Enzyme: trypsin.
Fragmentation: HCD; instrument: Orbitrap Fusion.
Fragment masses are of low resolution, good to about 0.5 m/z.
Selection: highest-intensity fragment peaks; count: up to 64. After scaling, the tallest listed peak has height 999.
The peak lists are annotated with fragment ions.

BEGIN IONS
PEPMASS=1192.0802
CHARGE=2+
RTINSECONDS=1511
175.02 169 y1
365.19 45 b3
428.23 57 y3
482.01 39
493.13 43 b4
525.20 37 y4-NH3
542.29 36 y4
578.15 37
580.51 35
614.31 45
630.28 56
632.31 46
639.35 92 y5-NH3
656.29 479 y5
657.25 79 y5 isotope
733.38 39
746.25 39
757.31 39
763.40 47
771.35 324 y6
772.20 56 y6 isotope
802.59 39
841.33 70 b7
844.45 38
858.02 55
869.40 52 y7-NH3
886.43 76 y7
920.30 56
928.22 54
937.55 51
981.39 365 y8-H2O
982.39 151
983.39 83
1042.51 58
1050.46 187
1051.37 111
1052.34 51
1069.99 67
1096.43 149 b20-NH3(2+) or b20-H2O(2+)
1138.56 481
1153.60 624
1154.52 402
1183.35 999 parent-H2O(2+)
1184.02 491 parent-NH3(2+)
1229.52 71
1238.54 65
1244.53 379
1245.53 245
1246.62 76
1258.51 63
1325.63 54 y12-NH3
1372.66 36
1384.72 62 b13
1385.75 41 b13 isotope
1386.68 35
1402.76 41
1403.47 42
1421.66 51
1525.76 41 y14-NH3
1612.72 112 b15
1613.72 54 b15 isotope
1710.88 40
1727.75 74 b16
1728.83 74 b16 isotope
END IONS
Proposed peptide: NLHQSNFSLSGAQIDDNNPRR
Conf.: very strong, 99%
Not ruled out: none
Modifications: none
Molecular formula: C98H155N35O35
Theoretical neutral mass: 2382.1425 Da
Precursor error: +1.4 ppm
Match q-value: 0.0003
From protein: Dihydropyrimidinase-related protein 1 (Crmp1, P97427)
Organism: Mus musculus
Measured neutral mass: 2382.146 Da